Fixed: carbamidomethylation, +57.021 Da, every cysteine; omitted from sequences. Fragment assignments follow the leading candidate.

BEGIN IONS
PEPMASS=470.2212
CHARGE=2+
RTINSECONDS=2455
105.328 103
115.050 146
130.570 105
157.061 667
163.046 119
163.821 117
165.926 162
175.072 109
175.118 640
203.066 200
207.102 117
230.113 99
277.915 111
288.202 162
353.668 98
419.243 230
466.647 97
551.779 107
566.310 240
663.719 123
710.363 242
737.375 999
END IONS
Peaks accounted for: 737.375 [y6]; 175.118 [y1]; 566.310 [y4]; 419.243 [y3]; 203.066 [b2]; 288.202 [y2]; 175.072 [a2]
Possible sequences:
  SDGNFMIR (confidence 0.99)
PTMs: none; Chemical formula: C39H62N12O13S; Precursor error: -0.2 ppm; Share of listed intensity explained: 52%; Bonds covered: 5 of 7; Residues the ladder does not order: S1-D2, G3-N4

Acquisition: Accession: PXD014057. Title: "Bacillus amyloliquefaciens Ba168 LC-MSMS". Taxonomy: Bacillus amyloliquefaciens. Shotgun proteomic profiling of the secreted proteins of the biocontrol strain Bacillus amyloliquefaciens Ba168 to identify antimicrobial proteins active against apple blue mold (Penicillium expansum). A single culture supernatant protein sample was analysed; no comparative groups. Experimental condition: strain: Ba168 (CGMCC 6462); material: culture supernatant proteins; medium: inorganic nitrogen medium (glucose, ammonium sulfate); time: 72 h; extract: ammonium sulfate precipitate, tryptic digest. The digesting enzyme was trypsin. Instrument used: Q Exactive.